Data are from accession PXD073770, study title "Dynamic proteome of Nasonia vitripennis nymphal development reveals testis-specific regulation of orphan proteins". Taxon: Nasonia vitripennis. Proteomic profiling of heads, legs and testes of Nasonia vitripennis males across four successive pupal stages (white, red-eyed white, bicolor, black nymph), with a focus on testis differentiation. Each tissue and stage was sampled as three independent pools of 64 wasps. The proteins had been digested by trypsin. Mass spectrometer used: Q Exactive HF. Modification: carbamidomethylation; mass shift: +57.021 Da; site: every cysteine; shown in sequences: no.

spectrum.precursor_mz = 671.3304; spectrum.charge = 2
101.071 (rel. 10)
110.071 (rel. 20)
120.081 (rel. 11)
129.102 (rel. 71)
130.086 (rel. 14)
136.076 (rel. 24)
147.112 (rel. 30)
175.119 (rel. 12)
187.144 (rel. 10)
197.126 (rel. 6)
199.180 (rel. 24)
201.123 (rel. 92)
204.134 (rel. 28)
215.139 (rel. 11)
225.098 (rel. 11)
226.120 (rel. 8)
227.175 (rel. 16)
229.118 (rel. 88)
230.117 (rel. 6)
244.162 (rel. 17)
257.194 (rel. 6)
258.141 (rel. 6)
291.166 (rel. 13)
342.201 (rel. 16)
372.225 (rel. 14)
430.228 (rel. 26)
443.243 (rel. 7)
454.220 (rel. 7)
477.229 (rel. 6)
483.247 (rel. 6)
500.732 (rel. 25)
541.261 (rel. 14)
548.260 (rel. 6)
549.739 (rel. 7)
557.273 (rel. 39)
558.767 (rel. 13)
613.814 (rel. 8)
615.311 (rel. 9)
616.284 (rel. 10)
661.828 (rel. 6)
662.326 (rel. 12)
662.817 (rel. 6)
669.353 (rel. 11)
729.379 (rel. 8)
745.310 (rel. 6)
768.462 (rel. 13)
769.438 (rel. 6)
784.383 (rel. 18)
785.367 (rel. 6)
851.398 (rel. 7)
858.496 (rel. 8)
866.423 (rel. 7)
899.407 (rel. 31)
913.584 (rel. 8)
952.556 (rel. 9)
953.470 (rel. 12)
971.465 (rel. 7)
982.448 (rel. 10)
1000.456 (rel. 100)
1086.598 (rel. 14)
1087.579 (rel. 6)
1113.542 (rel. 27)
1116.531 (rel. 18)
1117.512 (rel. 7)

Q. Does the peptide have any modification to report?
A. Negative.

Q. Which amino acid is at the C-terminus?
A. Lysine, K.

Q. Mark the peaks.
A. 129.102 is y(1)-H2O | 130.086 is y(1)-NH3 | 136.076 is Imm-Y | 147.112 is y(1) | 187.144 is IT-CO internal | 197.126 is IT-H2O internal | 201.123 is a(2) | 204.134 is y(2) | 215.139 is IT internal | 229.118 is b(2) | 291.166 is y(3) | 342.201 is b(3) | 500.732 is y(9)++ | 541.261 is y(5) | 557.273 is y(10)++ | 613.814 is y(11)++ | 662.326 is parent-H2O++ | 662.817 is parent-NH3++ | 669.353 is y(6) | 784.383 is y(7) | 899.407 is y(8) | 982.448 is y(9)-H2O | 1000.456 is y(9) | 1113.542 is y(10)

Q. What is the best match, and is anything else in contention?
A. DLITDDKSYSGK
Match confidence: 99%
Probably co-isolated: ILYSHLDEPQK (2+), giving 227.175 is b(2) | 372.225 is y(3) | 729.379 is y(6) | 953.470 is y(8) | 1116.531 is y(9)